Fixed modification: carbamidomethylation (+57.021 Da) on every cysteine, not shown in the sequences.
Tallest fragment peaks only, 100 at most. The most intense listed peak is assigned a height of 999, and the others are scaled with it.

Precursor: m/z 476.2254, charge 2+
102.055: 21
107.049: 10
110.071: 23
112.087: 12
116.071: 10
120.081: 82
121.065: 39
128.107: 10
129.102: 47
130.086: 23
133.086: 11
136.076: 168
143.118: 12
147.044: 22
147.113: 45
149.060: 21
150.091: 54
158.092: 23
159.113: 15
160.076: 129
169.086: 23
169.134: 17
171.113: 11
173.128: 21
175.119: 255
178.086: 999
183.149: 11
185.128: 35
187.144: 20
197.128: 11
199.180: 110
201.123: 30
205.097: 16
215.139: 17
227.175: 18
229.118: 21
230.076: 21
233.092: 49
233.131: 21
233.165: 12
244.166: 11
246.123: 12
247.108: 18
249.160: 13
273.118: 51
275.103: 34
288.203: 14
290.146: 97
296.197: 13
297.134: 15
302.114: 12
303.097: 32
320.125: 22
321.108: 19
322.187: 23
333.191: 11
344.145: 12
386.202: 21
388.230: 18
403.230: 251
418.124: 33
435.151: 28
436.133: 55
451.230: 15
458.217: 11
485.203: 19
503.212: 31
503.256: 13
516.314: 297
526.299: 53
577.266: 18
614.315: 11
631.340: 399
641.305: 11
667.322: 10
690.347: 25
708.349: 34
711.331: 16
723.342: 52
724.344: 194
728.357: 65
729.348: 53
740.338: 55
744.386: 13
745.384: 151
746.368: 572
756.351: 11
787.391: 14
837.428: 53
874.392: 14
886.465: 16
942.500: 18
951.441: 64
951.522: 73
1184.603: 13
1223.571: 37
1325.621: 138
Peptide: (ac)-YDDIVER (confidence 80%)
Observed mass: 950.436 Da
Fragment assignments: 102.055 immonium E, 112.087 immonium R-NH3, 136.076 immonium Y, 158.092 y1-NH3, 175.119 y1, 178.086 a1, 201.123 int. DI-CO, 229.118 int. DI, 303.097 b2-H2O, 321.108 b2, 344.145 int. DDI, 386.202 y3-NH3, 403.230 y3, 418.124 b3-H2O, 436.133 b3, 516.314 y4, 614.315 y5-NH3, 631.340 y5, 728.357 y6-H2O, 729.348 y6-NH3, 746.368 y6, 951.441 precursor

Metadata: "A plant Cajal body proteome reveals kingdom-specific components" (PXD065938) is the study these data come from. The sample is from Nicotiana benthamiana. Experimental condition: material: leaf nuclear fractions and isolated Cajal bodies; extract: fluorescence-activated sorted nuclei and particles, crosslink reversed; method: label-free, Orbitrap Exploris 480, top20 HCD; pooled peak list. Enzyme: trypsin. Note that fragments of known charge are reported as if singly charged.